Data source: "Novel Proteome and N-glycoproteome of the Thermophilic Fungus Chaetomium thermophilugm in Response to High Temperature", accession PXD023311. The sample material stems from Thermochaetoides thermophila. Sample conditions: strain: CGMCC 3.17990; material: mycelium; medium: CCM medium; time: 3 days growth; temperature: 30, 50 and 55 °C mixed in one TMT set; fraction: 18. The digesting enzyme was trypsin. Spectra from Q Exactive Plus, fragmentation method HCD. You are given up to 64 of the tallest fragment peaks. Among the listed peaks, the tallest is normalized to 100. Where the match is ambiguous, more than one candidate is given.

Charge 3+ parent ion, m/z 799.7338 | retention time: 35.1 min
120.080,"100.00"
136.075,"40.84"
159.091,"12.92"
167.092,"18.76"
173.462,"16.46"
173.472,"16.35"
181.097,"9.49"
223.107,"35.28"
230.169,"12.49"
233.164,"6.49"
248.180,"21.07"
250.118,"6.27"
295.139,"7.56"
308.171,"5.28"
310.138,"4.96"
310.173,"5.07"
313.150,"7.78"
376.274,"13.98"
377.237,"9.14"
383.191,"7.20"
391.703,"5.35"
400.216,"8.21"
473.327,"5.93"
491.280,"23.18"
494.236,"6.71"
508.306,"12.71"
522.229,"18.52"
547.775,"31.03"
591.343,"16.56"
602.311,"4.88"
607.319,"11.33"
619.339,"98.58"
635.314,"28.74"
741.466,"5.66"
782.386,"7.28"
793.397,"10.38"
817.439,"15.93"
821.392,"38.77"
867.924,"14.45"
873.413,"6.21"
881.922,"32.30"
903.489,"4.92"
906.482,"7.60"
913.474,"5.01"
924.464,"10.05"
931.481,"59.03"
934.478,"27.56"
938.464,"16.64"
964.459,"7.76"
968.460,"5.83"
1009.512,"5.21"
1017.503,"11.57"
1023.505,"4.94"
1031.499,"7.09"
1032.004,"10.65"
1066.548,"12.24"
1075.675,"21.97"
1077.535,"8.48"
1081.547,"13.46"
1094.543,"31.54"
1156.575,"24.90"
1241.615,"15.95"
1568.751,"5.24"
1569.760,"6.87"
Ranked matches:
#1 [TMT6plex]-FNQPTNYFPTEH[Carbamidomethyl]LWIFG, 80%
#2 [TMT6plex]-FNQPTNYFPTE[Carbamidomethyl]HLWIFG, 5%
Taxon: Chaetomium thermophilum
Neutral mass: 2396.180 Da
Labelled peaks under the best match: 120.08 is imm. F, 136.08 is imm. Y, 159.09 is imm. W, 223.11 is y2, 230.17 is tag ion, 295.14 is int(PTN-H2O), 308.17 is int(H[Carbamidomethyl]L), 313.15 is int(PTN), 377.24 is b1, 491.28 is b2, 522.23 is int(NYFP), 591.34 is a3, 602.31 is b3-NH3, 619.34 is b3, 635.31 is int(PTEH[Carbamidomethyl]L), 817.44 is b5, 821.39 is int(PTEH[Carbamidomethyl]LW), 873.41 is b12-NH3++, 881.92 is b12++, 903.49 is a6, 913.47 is b6-H2O, 931.48 is b6, 938.46 is b13++, 1031.50 is b14++, 1032.00 is b14++ isotope, 1066.55 is a7, 1094.54 is b7, 1156.58 is y9, 1241.62 is b8, 1568.75 is b11, 1569.76 is b11 isotope